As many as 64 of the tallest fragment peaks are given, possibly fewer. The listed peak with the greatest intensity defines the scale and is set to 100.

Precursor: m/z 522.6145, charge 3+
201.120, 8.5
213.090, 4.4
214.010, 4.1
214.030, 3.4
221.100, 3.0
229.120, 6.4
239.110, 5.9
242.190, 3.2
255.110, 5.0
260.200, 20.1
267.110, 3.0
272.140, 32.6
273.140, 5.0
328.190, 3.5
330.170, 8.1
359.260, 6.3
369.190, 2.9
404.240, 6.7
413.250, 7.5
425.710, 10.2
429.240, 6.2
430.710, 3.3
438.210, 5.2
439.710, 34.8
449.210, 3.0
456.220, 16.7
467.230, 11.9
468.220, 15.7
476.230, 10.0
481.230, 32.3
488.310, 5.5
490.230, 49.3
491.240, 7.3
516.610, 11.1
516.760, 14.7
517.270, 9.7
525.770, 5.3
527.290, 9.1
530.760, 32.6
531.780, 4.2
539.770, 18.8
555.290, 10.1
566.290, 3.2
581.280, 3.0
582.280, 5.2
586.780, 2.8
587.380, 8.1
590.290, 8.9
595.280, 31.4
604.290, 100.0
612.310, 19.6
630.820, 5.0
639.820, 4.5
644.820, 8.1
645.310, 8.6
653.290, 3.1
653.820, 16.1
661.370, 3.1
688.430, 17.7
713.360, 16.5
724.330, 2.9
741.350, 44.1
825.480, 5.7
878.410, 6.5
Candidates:
* RDPSVGEHTVEVLK: confident, 99%
Elemental formula: C67H112N20O23
Calculated mass: 1564.8209 Da
Precursor mass error: +0.5 ppm
Intensity explained: 76%
Bonds covered: 11 of 13
Protein match: Alpha-methylacyl-CoA racemase (Amacr, P70473)
Precursor neutral mass: 1564.822 Da
Residues the ladder does not order: R1-D2, L13-K14
Assignments: 229.12 is internal VE, 255.11 is b2-NH3+, 260.20 is y2+, 267.11 is internal EH, 272.14 is b2+, 328.19 is internal VEV, 359.26 is y3+, 369.19 is b3+, 404.24 is y7-H2O++, 413.25 is y7++, 430.71 is b8-H2O++, 438.21 is b4-H2O+, 439.71 is b8++, 456.22 is b4+, 481.23 is b9-H2O++, 488.31 is y4+, 490.23 is b9++, 516.61 is precursor-H2O+++, 530.76 is b10-H2O++, 539.77 is b10++, 555.29 is b5+, 587.38 is y5+, 595.28 is b6-NH3+, 604.29 is b11++, 612.31 is b6+, 644.82 is b12-H2O++, 645.31 is b12-NH3++, 653.82 is b12++, 688.43 is y6+, 713.36 is a7+, 724.33 is b7-NH3+, 741.35 is b7+, 825.48 is y7+, 878.41 is b8+

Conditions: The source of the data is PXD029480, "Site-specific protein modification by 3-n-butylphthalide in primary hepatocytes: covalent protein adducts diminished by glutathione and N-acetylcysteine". The material is from Rattus norvegicus. Primary rat hepatocyte proteins digested and analysed by LC-MS/MS on a Q Exactive HF-X to identify 3-OH-NBP-modified Cys, Lys and Ser sites. Proteins were subjected to digestion with trypsin. Acquired on Q Exactive HF-X.